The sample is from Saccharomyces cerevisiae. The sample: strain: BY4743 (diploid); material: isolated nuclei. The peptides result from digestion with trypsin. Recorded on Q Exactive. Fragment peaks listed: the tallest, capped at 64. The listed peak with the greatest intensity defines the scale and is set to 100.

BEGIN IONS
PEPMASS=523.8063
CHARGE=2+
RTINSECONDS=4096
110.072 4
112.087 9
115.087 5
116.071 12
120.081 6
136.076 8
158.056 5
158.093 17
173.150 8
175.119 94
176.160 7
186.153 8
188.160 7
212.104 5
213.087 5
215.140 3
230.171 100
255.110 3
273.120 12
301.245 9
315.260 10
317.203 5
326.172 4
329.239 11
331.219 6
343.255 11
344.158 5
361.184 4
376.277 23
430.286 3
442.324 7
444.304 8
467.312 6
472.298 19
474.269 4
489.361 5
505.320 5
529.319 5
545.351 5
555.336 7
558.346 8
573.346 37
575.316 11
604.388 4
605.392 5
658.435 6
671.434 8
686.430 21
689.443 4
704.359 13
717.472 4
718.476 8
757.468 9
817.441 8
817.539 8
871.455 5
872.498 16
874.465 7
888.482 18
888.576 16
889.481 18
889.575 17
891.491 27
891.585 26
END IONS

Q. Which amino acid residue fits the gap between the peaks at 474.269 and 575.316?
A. Subtraction gives 101.047, which matches the residue mass of threonine (T) (101.048).

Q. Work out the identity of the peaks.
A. 112.087 is immonium R-NH3; 158.093 is y1-NH3; 175.119 is y1; 230.171 is cleaved tag; 273.120 is y2-NH3; 315.260 is a1; 343.255 is b1; 344.158 is y3-NH3; 361.184 is y3; 444.304 is a2; 472.298 is b2; 474.269 is y4; 545.351 is a3; 555.336 is b3-H2O; 573.346 is b3; 575.316 is y5; 658.435 is a4; 686.430 is b4; 704.359 is y6; 757.468 is b5; 872.498 is b6

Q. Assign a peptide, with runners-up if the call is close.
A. [TMT6plex]-LETLADR
Probability correct: 99%

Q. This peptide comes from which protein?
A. Probable alpha-1,6-mannosyltransferase MNN10 (MNN10, P50108), residues 226 to 232.